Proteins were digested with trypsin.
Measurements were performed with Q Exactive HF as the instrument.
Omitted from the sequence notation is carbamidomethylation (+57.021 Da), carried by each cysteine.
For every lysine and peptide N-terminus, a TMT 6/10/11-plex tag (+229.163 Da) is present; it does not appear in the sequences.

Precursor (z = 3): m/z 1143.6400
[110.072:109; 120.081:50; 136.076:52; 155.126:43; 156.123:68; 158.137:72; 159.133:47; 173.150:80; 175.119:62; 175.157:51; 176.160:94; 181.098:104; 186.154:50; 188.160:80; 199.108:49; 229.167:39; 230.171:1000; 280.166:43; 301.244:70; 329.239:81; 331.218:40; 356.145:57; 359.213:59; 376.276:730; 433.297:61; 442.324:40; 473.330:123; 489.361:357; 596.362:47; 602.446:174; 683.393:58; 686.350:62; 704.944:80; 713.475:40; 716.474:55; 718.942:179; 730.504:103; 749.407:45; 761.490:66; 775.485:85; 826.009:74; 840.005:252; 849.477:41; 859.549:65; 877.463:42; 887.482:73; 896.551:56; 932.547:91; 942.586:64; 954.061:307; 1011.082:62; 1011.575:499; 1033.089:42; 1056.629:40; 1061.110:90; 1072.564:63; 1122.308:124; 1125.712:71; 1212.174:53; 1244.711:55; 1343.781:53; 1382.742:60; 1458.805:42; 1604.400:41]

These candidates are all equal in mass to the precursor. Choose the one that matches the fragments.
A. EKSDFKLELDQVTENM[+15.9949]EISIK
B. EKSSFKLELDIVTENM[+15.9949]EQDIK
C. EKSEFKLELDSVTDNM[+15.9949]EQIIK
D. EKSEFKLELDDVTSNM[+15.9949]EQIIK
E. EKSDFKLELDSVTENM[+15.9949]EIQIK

Result: D, EKSEFKLELDDVTSNM[+15.9949]EQIIK. Per candidate, the matched b and y ions number 5 for A, 4 for B, 14 for C, 16 for D and 7 for E.

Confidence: confident
Labelled peaks: {"376.276": "y1", "489.361": "y2", "602.446": "y3", "730.504": "y4", "859.549": "y5", "359.213": "b1", "716.474": "b2", "932.547": "b4", "718.942": "b6++", "775.485": "b7++", "840.005": "b8++", "896.551": "b9++", "954.061": "b10++", "1011.575": "b11++", "1061.110": "b12++", "1212.174": "b15++", "713.475": "y4-NH3", "942.586": "y6-CH4SO", "1056.629": "y7-CH4SO", "1244.711": "y9-CH4SO", "1343.781": "y10-CH4SO", "1458.805": "y11-CH4SO", "331.218": "a1", "1122.308": "precursor-CH4SO+++", "120.081": "F immonium", "230.171": "cleaved tag"}